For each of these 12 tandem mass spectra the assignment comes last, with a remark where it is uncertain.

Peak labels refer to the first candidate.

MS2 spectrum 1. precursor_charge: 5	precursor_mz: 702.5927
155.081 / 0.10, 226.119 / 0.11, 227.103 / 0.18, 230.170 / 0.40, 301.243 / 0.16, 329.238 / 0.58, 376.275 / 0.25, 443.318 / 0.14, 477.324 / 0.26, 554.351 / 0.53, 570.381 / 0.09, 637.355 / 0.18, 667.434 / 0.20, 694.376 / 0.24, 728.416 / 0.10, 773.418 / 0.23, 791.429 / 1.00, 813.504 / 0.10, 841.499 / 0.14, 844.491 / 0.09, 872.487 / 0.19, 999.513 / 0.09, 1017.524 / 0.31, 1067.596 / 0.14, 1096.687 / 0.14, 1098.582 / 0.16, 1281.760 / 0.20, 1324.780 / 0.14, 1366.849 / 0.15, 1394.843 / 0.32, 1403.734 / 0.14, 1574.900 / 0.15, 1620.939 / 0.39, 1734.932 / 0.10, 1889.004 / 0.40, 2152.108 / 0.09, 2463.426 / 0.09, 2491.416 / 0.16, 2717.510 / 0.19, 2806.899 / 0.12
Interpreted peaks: y1 at 376.275, y2 at 477.324, y3 at 637.355, y4 at 694.376, y5 at 791.429, y7 at 1017.524, y10 at 1574.900, y11 at 1734.932, y13 at 1889.004, b1 at 329.238, b3 at 554.351, b8 at 1281.760, b9 at 1394.843, b11 at 1620.939, y5-H2O at 773.418, y7-H2O at 999.513, y8-H2O at 1098.582, a1 at 301.243, a9 at 1366.849, internal PG at 155.081, internal PQ at 226.119, internal PE at 227.103, internal PGN[+0.9840]TK[+229.1629] at 728.416, internal PGN[+0.9840]TK[+229.1629]I at 841.499, internal PGC[+57.0215]TK[+229.1629]V at 872.487, tag ion at 230.170
Assignment: [+229.1629]-VPQPGN[+0.9840]TK[+229.1629]IPEPGC[+57.0215]TK[+229.1629]VPEPGC[+57.0215]TK[+229.1629]
Probability: 0.98
Formula: C143[13C]16H262N34[15N]4O45S2 | Explained intensity: 79% | Organism: Homo sapiens

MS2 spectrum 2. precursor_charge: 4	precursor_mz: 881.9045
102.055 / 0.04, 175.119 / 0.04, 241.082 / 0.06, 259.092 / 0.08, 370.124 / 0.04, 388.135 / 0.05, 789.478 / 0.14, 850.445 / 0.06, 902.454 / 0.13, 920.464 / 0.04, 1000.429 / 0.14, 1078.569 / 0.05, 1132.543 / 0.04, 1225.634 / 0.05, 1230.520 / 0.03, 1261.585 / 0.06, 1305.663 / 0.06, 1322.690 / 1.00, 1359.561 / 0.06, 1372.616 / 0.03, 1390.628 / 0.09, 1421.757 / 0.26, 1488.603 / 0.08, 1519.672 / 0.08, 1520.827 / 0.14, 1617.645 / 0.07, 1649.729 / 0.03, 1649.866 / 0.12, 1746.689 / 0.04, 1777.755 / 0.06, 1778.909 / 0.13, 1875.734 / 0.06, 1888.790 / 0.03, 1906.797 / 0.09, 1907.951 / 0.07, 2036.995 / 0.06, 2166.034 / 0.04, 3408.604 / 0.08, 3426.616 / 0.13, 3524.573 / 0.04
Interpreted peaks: y1 at 175.119, y4 at 789.478, y7 at 1078.569, y8 at 1225.634, y9 at 1322.690, y10 at 1421.757, y11 at 1520.827, y12 at 1649.866, y13 at 1778.909, y14 at 1907.951, y15 at 2036.995, y16 at 2166.034, b7 at 1000.429, b9 at 1230.520, b10 at 1359.561, b11 at 1488.603, b12 at 1617.645, b13 at 1746.689, b14 at 1875.734, y9-NH3 at 1305.663, b7-H3PO4 at 902.454, b9-H3PO4 at 1132.543, b10-H3PO4 at 1261.585, b11-H3PO4 at 1390.628, b12-H3PO4 at 1519.672, b14-H3PO4 at 1777.755, b15-H3PO4 at 1906.797, precursor at 3524.573, internal EE-H2O at 241.082, internal EE at 259.092, internal EEE-H2O at 370.124, internal EEE at 388.135, Imm-E at 102.055
Assignment: [+229.1629]-RSSTS[+79.9663]GDTEEEEEEEVVPFSSDEQK[+229.1629]R
Probability: 0.30
Competing matches: [+229.1629]-RSS[+79.9663]TSGDTEEEEEEEVVPFSSDEQK[+229.1629]R 0.25; [+229.1629]-RS[+79.9663]STSGDTEEEEEEEVVPFSSDEQK[+229.1629]R 0.25; [+229.1629]-RSST[+79.9663]SGDTEEEEEEEVVPFSSDEQK[+229.1629]R 0.15
Same sequence; the site is what is uncertain.
Organism: Homo sapiens

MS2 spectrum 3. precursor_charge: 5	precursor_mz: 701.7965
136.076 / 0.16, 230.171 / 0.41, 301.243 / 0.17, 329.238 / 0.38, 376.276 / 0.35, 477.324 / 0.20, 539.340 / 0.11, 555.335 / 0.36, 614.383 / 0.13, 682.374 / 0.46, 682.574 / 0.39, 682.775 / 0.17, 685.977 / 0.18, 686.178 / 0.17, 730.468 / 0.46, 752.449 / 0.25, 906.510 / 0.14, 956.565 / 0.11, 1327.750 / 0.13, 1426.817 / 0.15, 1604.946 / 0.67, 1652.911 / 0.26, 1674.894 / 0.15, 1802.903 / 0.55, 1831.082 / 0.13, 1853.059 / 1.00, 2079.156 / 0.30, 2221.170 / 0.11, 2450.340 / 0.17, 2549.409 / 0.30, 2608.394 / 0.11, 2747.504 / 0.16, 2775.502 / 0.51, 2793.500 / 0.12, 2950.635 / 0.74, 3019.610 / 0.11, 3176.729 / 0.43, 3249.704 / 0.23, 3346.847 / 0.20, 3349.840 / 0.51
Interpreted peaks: y1 at 376.276, y5 at 730.468, y7 at 956.565, y13 at 1831.082, y15 at 2079.156, y21 at 2950.635, y23 at 3176.729, b1 at 329.238, b3 at 555.335, b8 at 1327.750, b9 at 1426.817, b11 at 1674.894, b16 at 2450.340, b17 at 2549.409, b19 at 2775.502, a1 at 301.243, a19 at 2747.504, Imm-Y at 136.076, tag ion at 230.171
Assignment: [+229.1629]-VPEPGC[+57.0215]TK[+229.1629]VPEPGYTK[+229.1629]VPEPGSIK[+229.1629] with a sodium ion in place of a proton (+21.982 Da); the site is not settled
Probability: 0.40
Competing matches: something else 0.60

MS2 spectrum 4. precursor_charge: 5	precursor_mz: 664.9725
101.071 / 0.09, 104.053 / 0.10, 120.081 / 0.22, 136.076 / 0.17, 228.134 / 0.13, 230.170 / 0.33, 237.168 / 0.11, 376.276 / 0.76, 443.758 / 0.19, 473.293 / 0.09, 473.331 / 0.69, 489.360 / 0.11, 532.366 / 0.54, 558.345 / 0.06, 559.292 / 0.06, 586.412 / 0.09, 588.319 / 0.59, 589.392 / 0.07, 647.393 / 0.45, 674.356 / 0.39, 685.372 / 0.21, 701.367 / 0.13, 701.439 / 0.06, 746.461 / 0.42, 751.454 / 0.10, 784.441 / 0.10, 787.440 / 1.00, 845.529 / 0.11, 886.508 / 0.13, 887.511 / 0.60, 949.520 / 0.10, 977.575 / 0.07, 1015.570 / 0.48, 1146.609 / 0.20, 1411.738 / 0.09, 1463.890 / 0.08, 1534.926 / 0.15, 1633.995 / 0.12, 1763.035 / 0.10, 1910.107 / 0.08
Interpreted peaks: y1 at 376.276, y2 at 473.331, y2 2+ at 237.168, y3 at 586.412, y4 at 701.439, y8 at 1463.890, y9 at 1534.926, y10 at 1633.995, y11 at 1763.035, y12 at 1910.107, b2 at 473.293, b3 at 588.319, b4 at 685.372, b5 at 784.441, b11 at 1411.738, internal AEK[+229.1629] at 558.345, Imm-F at 120.081, Imm-Y at 136.076, tag ion at 230.170
Assignment: [+229.1629]-KDDPVTNLNNAFEVAEK[+229.1629]YLDIPK[+229.1629]
Probability: 0.75
Competing matches: K[+229.1629]DDPVTNLNNAFEVAEK[+229.1629]YLDIPK[+229.1629] 0.20
Same sequence; the site is what is uncertain.
Organism: Homo sapiens

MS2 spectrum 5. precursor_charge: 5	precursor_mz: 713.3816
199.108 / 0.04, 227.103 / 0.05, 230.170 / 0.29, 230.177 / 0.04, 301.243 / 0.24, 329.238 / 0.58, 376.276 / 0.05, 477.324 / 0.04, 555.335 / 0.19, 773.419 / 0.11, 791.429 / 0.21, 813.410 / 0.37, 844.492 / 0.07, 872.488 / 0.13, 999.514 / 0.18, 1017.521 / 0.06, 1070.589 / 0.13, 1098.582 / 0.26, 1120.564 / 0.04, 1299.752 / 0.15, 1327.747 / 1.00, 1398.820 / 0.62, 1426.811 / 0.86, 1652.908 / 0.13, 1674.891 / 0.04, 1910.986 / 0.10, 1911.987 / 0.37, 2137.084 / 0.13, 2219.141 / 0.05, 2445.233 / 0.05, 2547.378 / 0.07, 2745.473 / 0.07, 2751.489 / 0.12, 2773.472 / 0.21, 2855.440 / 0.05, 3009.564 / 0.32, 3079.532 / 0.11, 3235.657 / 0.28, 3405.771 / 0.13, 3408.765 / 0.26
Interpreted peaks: y1 at 376.276, y2 at 477.324, y5 at 791.429, y13 at 1910.986, y15 at 2137.084, b1 at 329.238, b3 at 555.335, b8 at 1327.747, b9 at 1426.811, b11 at 1652.908, y5-H2O at 773.419, y8-H2O at 1120.564, y16-NH3 at 2219.141, a1 at 301.243, a8 at 1299.752, a9 at 1398.820, internal PE-CO at 199.108, internal PE at 227.103, internal PGC[+57.0215]TK[+229.1629]V at 872.488, tag ion at 230.170
Assignment: [+229.1629]-VPEPGC[+57.0215]TK[+229.1629]VPEPGC[+57.0215]TK[+229.1629]VPEPGC[+57.0215]TK[+229.1629], carrying a sodium ion in place of a proton (+21.982 Da) at an undetermined site
Probability: 0.40
Competing matches: something else 0.60

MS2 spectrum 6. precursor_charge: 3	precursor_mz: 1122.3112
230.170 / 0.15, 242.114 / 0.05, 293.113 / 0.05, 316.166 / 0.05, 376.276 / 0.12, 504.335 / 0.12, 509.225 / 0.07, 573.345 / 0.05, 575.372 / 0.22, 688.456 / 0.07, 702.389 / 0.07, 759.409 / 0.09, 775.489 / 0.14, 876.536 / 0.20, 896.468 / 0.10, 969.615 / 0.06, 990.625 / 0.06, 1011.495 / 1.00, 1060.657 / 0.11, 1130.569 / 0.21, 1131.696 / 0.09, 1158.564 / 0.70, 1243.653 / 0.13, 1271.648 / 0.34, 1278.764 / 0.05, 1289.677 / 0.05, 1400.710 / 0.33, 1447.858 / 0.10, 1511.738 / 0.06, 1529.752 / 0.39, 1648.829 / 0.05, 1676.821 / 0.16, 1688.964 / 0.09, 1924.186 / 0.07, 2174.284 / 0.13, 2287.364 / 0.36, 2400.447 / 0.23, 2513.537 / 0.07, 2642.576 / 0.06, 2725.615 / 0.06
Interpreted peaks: y4 at 509.225, b5 at 969.615, b12 at 1924.186, b14 at 2174.284, b15 at 2287.364, b16 at 2400.447, b17 at 2513.537, b18 at 2642.576, y2-H2O at 293.113, b19-H2O at 2725.615, tag ion at 230.170
Assignment: [+229.1629]-LK[+229.1629]PGDLVGVNK[+229.1629]DSYLILETLPTEY
Probability: 0.90
Formula: C147[13C]12H257N30[15N]3O45 | Explained intensity: 20% | Organism: Homo sapiens

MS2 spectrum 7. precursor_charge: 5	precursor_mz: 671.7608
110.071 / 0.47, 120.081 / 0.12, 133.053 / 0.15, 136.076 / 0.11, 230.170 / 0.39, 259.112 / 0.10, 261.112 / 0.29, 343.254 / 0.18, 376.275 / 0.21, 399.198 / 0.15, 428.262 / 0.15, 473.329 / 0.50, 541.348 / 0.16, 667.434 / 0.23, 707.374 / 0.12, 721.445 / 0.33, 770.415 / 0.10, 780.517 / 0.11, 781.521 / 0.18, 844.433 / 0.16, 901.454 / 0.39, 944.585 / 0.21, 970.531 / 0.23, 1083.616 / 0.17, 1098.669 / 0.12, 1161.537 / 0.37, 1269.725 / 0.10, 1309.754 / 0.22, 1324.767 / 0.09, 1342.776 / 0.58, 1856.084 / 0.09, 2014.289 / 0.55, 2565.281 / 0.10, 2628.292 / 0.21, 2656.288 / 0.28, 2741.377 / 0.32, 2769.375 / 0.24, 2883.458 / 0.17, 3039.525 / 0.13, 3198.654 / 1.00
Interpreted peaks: y1 at 376.275, y2 at 473.329, b7 at 1269.725, b17 at 2656.288, b18 at 2769.375, a17 at 2628.292, a18 at 2741.377, Imm-F at 120.081, Imm-Y at 136.076, tag ion at 230.170
Assignment: [+229.1629]-YK[+229.1629]AAFTEC[+57.0215]C[+57.0215]QAADK[+229.1629]AAC[+57.0215]LLPK[+229.1629] with a sodium ion in place of a proton (+21.982 Da); the site is not settled
Probability: 0.40
Competing matches: something else 0.60

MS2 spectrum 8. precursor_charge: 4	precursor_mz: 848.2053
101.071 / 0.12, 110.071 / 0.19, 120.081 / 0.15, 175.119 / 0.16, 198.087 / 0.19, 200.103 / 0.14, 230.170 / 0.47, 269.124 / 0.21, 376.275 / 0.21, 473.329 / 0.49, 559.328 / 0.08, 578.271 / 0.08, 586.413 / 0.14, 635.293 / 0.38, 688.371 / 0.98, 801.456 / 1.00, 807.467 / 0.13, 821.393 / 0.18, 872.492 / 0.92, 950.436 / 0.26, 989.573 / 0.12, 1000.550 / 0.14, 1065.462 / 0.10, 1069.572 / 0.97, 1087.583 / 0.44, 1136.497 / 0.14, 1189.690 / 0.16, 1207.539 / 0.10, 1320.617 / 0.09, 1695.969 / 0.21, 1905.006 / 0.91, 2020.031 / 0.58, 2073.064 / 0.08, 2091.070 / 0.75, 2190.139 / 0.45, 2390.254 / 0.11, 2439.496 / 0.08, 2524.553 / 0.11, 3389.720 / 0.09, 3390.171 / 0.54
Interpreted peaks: y1 at 175.119, y5 at 578.271, y6 at 635.293, y8 at 821.393, y9 at 950.436, y10 at 1065.462, y11 at 1136.497, y12 at 1207.539, y13 at 1320.617, y17 at 1905.006, y18 at 2020.031, y19 at 2091.070, y20 at 2190.139, y22 at 2390.254, b3 at 559.328, b4 at 688.371, b5 at 801.456, b6 at 872.492, b7 at 1000.550, b8 at 1087.583, y19-H2O at 2073.064, b8-H2O at 1069.572, internal AQ at 200.103, Imm-Q at 101.071, tag ion at 230.170
Assignment: [+229.1629]-ELSEIAQSIVAN[+0.9840]GK[+229.1629]GILAADESVGTMGNR
Probability: 0.95
Formula: C138[13C]8H247N37[15N]2O50S | Explained intensity: 76% | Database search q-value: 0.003 | Organism: Homo sapiens

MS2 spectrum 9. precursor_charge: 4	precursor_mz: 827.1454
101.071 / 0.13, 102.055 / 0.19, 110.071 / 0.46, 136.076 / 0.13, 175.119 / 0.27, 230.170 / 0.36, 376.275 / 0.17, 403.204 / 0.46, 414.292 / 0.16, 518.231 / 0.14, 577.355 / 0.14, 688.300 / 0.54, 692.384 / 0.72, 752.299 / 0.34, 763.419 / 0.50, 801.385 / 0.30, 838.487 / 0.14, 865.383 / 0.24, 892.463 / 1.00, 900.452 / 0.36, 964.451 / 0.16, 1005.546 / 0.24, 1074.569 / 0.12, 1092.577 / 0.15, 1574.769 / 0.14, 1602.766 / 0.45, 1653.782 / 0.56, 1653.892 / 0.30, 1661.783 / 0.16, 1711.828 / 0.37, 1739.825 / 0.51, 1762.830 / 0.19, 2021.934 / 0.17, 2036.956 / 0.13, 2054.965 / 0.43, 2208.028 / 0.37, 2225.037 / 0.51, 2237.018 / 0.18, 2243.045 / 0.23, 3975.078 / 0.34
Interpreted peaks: -
Assignment: no confident match

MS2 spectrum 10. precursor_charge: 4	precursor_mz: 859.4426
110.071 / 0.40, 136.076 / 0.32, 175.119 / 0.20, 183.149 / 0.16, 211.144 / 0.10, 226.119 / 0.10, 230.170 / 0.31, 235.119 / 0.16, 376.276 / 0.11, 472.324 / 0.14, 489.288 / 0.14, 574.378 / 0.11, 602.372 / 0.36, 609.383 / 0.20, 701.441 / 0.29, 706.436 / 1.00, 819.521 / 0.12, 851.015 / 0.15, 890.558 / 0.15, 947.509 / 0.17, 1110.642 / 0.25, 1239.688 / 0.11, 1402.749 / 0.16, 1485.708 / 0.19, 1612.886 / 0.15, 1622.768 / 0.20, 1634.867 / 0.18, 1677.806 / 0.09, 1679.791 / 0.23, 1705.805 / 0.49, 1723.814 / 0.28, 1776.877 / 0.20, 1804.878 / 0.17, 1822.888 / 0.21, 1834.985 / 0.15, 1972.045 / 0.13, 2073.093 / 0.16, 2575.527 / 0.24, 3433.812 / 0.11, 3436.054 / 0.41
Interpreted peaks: y1 at 175.119, y4 at 472.324, y5 at 609.383, y6 at 706.436, y7 at 819.521, y8 at 890.558, y10 at 1110.642, y11 at 1239.688, y12 at 1402.749, y14 at 1612.886, b3 at 489.288, b4 at 602.372, b5 at 701.441, b7 at 947.509, b13 at 1485.708, b14 at 1622.768, b15 at 1723.814, b16 at 1822.888, b15-H2O at 1705.805, b16-H2O at 1804.878, a4 at 574.378, internal PI-CO at 183.149, internal PI at 211.144, internal PH at 235.119, Imm-H at 110.071, Imm-Y at 136.076, tag ion at 230.170
Assignment: [+229.1629]-TTGIVMDSGDGVTHTVPIYEGYALPHAILR + a sodium ion in place of a proton (+21.982 Da) (site open)
Probability: 0.90

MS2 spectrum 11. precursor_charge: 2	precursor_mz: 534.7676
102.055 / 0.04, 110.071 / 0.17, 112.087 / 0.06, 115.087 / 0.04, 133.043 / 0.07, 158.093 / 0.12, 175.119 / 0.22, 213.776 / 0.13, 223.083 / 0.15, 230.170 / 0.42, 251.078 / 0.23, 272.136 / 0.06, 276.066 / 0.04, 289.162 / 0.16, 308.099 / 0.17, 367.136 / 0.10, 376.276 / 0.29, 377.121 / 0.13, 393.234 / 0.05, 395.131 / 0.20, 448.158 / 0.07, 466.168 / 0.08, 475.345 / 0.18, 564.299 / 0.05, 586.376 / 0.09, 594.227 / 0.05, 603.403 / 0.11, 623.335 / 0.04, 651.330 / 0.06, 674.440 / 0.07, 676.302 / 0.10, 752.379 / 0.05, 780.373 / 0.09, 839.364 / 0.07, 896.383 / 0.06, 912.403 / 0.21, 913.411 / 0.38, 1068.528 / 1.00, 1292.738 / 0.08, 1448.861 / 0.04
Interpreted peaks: y1 at 175.119, y3 at 289.162, y8 at 676.302, b1 at 393.234, b4 at 564.299, b5 at 651.330, b6 at 780.373, y1-NH3 at 158.093, y3-NH3 at 272.136, a5 at 623.335, a6 at 752.379, precursor at 1068.528, Imm-E at 102.055, Imm-R-NH3 at 112.087, tag ion at 230.170
Assignment: [+229.1629]-YGGGSEGGR
Probability: 0.99
Formula: C41[13C]4H70N13[15N]O16 | Explained intensity: 44% | Organism: Homo sapiens

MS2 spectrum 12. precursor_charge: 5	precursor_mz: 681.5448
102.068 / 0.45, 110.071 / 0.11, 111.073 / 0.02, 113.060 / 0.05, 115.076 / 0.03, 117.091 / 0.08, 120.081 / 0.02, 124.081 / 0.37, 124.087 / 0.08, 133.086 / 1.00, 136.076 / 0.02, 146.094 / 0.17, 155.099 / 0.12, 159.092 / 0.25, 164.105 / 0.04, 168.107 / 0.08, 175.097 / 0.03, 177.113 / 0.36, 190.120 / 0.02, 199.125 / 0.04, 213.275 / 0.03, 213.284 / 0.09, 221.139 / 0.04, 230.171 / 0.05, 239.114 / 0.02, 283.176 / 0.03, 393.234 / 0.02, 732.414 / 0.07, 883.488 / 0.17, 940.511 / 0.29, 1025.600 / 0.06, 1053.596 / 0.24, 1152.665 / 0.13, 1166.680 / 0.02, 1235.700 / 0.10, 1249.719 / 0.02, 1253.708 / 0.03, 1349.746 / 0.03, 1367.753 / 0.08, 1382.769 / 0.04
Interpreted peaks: b1 at 393.234, b4 at 732.414, b8 at 1152.665, b9 at 1253.708, b10 at 1367.753, b9-H2O at 1235.700, b10-H2O at 1349.746, Imm-H at 110.071, Imm-F at 120.081, Imm-Y at 136.076, Imm-W at 159.092, tag ion at 230.171, Imm-H isotope at 111.073
Assignment: [+229.1629]-YPIEHGIITNWDDMEK[+229.1629]IWHHTFY
Probability: 0.60
Competing matches: something else 0.40

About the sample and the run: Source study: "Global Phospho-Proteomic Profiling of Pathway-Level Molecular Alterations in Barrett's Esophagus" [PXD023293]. Organism(s): Homo sapiens. The protein sample was treated with trypsin for digestion. Data acquired on Q Exactive HF-X. Fragment peaks have been charge-reduced to 1+ wherever their charge could be determined.